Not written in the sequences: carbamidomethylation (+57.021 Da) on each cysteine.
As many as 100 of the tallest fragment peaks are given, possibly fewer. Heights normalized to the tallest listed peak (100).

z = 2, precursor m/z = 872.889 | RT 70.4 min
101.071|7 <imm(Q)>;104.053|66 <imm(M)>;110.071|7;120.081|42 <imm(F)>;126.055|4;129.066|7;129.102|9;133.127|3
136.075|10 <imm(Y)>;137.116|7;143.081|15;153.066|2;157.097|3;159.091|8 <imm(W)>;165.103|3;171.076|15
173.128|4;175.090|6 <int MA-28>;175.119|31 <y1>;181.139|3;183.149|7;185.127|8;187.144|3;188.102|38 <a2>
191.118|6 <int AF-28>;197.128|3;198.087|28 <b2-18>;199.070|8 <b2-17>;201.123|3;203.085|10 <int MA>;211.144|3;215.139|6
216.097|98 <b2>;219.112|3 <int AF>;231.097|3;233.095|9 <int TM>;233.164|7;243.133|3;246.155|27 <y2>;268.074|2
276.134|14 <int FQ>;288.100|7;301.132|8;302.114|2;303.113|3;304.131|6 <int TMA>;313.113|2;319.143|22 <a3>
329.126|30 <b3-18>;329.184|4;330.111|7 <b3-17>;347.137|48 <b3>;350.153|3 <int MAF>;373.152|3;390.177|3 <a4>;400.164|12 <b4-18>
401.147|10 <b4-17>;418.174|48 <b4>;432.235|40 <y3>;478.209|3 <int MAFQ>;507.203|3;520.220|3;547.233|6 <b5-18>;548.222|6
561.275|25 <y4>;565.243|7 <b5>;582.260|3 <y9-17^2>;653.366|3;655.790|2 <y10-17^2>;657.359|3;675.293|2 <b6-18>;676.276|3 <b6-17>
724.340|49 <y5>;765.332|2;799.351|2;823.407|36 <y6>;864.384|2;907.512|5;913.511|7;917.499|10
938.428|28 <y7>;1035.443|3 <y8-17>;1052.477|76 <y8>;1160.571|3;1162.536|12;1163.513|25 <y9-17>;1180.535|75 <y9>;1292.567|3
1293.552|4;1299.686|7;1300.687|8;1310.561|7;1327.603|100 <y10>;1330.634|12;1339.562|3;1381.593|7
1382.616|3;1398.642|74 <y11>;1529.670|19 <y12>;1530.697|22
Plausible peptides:
  NTMAFQNDVYEWAR (prob. 99%)
Modifications: none
Molecular formula: C77H109N21O24S
Theoretical neutral mass: 1743.7675 Da
Matched intensity: 80%
Taxon: Homo sapiens
Order not fixed by the main ion series: N1-T2

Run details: Species: Homo sapiens. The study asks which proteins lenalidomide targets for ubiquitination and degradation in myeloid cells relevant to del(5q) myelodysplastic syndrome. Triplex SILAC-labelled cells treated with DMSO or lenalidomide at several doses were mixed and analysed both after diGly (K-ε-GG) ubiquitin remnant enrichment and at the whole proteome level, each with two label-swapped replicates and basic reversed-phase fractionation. Recorded for this sample: extract: whole proteome; method: triplex SILAC (light/medium/heavy), basic reversed-phase fractionation, Q Exactive; silac mix: light lenalidomide 1 uM, medium lenalidomide 10 uM, heavy DMSO; fraction: 06. Precursors were fragmented using HCD.